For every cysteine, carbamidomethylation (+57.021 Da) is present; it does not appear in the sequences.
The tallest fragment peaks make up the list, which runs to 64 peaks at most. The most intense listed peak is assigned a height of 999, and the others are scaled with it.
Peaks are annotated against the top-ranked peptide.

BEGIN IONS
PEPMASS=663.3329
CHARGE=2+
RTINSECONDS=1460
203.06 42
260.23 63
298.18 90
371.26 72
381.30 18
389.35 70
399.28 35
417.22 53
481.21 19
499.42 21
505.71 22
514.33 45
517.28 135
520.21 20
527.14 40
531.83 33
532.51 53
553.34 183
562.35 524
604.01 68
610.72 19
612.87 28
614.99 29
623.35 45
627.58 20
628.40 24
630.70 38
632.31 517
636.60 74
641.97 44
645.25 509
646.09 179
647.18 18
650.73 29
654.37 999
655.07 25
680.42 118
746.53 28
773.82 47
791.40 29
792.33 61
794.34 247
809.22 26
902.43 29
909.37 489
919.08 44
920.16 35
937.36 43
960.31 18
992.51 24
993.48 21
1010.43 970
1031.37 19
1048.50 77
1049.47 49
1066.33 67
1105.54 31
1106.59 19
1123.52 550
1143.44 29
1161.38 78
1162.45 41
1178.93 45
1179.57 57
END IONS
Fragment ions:
260.23,y2+ +LK
517.28,y4+ +QE
680.42,y5+ +Y
794.34,y6+ +N
909.37,y7+ +D
1010.43,y8+ +T
505.71,y8++
1123.52,y9+ +L
562.35,y9++
612.87,y10++ +T
203.06,b2+ +TT
417.22,b4+ +LT
809.22,b7+ +DNY
937.36,b8+ +Q
1066.33,b9+ +E
1179.57,b10+ +L
371.26,y3-H2O+
992.51,y8-H2O+
1105.54,y9-H2O+
553.34,y9-H2O++
298.18,b3-H2O+
399.28,b4-H2O+
514.33,b5-H2O+
628.40,b6-H2O+
791.40,b7-H2O+
792.33,b7-NH3+
1048.50,b9-H2O+
654.37,precursor-H2O++
Best candidate: TTLTDNYQELK
Estimated confidence: secure
Chemical formula: C57H92N14O22
Cleavages seen: 10 of 10
Observed mass: 1324.651 Da
Stretches of unproven order: none

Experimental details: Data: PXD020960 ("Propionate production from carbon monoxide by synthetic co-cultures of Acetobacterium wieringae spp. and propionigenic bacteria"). The study covers Acetobacterium wieringae and Anaerotignum neopropionicum DSM 3847. Sample details: strain: Acetobacterium wieringae strain JM + Anaerotignum neopropionicum DSM 3847; material: cell pellet; treatment: carbon monoxide with 20 mM acetate; medium: basal medium with 1 mM formate, 0.1 g/L yeast extract, 20 mM acetate, CO/N2/CO2 (50:30:20) headspace; time: day 15; extract: SDS lysate, in-gel trypsin digest; fraction: gel slice 3. Digestion of the proteins employed trypsin. The mass spectrometer used was LTQ Orbitrap, with CID as the fragmentation method. Low-resolution MS/MS; allow 0.5 m/z on fragment masses.